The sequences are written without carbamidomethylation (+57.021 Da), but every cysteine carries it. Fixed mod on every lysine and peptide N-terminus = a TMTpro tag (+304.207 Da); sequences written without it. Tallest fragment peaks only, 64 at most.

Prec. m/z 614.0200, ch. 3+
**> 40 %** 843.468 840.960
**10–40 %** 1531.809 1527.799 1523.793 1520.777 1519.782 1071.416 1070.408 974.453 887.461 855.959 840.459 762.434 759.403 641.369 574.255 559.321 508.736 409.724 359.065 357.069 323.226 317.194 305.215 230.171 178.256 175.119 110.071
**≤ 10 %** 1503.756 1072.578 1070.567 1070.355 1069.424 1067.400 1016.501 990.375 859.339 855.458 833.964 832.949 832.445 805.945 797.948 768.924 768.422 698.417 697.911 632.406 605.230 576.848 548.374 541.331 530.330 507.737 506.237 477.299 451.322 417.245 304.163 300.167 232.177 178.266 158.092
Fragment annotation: 175.12 -> y1, 317.19 -> y3, 559.32 -> y5, 759.40 -> y7, 887.46 -> y8, 1016.50 -> y9, 477.30 -> b3++, 541.33 -> b4++, 576.85 -> b5++, 641.37 -> b6++, 697.91 -> b7++, 762.43 -> b8++, 797.95 -> b9++, 158.09 -> y1-NH3, 300.17 -> y3-NH3, 305.22 -> whole tag, 698.42 -> b7++ isotope
Hits:
#1 SKEQAELEAAR [99%]
Formula: C66[13C]14H136N18[15N]4O26 | Calculated mass: 1839.0347 Da | Precursor error: +1.9 ppm | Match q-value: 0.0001 | Species: Mus musculus | Neutral mass: 1839.038 Da

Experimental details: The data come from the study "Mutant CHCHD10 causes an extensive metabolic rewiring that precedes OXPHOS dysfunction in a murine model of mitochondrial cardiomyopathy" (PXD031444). Material from Mus musculus was analysed. Sample details: material: heart. The proteins underwent trypsin digestion. Spectra were acquired by HCD fragmentation; the instrument was Orbitrap Fusion Lumos.